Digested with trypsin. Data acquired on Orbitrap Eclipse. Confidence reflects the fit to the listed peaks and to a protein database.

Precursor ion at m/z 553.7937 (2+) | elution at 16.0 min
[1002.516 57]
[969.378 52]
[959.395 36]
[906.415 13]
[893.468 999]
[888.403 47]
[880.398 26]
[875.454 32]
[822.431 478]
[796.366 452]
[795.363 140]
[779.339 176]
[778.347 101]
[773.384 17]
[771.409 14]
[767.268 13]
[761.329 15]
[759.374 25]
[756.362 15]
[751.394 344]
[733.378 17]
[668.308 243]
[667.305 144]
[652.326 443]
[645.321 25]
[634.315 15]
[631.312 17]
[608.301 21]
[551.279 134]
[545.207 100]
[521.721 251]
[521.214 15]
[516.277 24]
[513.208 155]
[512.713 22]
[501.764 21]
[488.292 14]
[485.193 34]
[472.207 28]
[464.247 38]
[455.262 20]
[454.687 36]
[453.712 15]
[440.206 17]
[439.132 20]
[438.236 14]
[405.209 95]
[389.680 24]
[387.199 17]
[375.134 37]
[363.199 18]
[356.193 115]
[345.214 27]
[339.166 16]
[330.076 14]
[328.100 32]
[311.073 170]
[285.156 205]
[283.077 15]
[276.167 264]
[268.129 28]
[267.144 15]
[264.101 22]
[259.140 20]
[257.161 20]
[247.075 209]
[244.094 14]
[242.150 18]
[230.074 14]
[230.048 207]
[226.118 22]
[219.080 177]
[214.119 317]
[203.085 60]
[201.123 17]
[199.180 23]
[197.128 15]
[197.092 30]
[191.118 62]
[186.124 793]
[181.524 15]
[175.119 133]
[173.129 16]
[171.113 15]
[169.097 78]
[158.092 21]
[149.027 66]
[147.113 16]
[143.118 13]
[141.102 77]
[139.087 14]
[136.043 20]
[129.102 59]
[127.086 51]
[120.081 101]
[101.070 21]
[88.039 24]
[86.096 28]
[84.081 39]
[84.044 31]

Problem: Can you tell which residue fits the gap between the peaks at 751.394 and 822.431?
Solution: Difference 71.037, in line with alanine (A) (residue mass 71.037).

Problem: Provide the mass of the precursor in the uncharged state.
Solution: The m/z less the proton mass (1.00728), all multiplied by 2, is 1105.573 Da.

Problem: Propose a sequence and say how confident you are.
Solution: NVAAVTSTSTR
Certainty: 99%

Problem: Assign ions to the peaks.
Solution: 143.118 internal VA-CO, 158.092 y1-NH3+, 171.113 internal VA, 173.129 internal VT-CO, 175.119 y1+, 186.124 a2+, 197.092 b2-NH3+, 201.123 internal VT, 214.119 b2+, 242.150 internal VAA, 257.161 a3+, 259.140 y2-NH3+, 267.144 b3-H2O+, 268.129 b3-NH3+, 276.167 y2+, 285.156 b3+, 339.166 b4-NH3+, 356.193 b4+, 363.199 y3+, 438.236 b5-NH3+, 455.262 b5+, 464.247 y4+, 551.279 y5+, 634.315 y6-H2O+, 652.326 y6+, 733.378 y7-H2O+, 751.394 y7+, 822.431 y8+, 875.454 y9-H2O+, 893.468 y9+

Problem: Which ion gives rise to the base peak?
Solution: The peak at m/z 893.468 comes from y9+, that is, the last 9 residues (AAVTSTSTR), charge 1+.